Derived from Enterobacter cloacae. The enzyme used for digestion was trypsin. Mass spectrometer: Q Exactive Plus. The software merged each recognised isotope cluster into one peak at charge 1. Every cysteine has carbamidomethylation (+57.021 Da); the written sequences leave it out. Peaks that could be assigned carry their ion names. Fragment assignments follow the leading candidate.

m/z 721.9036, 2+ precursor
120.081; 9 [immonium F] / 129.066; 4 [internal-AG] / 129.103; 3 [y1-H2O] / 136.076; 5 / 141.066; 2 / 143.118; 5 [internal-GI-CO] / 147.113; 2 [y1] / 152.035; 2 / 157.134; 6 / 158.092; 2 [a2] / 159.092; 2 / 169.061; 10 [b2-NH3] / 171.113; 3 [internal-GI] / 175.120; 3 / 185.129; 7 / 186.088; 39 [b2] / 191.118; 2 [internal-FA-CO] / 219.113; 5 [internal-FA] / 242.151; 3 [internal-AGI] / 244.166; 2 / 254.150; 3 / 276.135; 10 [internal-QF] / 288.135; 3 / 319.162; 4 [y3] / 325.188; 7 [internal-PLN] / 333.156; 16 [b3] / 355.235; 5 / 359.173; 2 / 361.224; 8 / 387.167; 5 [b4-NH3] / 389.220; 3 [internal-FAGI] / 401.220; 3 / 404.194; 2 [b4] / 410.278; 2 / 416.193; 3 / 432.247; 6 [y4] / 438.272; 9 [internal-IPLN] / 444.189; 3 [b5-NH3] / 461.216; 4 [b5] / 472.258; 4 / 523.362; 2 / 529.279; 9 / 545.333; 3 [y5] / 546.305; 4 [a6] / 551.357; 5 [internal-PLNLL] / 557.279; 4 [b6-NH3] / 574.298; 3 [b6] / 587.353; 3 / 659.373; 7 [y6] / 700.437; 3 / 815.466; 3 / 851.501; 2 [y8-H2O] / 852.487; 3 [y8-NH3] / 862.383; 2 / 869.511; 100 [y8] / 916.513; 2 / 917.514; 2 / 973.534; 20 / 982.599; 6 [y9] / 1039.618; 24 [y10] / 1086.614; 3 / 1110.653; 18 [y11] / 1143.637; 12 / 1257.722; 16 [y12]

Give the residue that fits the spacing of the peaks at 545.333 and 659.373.
The spacing of 114.040 matches asparagine (N), whose residue mass is 114.043.

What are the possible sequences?
GQFAGIPLNLLGDK
Estimated confidence: 0.99
Close rivals: nothing close

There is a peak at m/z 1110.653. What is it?
m/z 1110.653 is y11: the last 11 residues (AGIPLNLLGDK), charge 1+.